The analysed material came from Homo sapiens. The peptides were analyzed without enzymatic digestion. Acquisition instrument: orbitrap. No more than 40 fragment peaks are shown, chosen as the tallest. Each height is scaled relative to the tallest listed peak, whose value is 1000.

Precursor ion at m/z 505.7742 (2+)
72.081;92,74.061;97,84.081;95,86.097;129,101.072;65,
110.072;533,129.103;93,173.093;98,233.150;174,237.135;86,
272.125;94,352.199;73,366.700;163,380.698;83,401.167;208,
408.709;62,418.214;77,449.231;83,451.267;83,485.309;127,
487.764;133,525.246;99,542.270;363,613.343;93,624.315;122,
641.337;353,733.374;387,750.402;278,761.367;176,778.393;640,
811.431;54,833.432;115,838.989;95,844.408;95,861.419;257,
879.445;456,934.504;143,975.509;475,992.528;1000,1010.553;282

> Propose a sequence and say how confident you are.
QAARDVHTL - almost certain, 99%

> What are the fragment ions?
233.15 (y2), 542.27 (b5), 641.34 (b6), 778.39 (b7), 879.45 (b8), 352.20 (y3-H2O), 451.27 (y4-H2O), 525.25 (b5-NH3), 624.32 (b6-NH3), 761.37 (b7-NH3), 380.70 (b7-H2O 2+), 101.07 (a1), 613.34 (a6), 750.40 (a7), 237.14 (VH internal), 72.08 (imm. V), 74.06 (imm. T), 86.10 (imm. L/I), 110.07 (imm. H)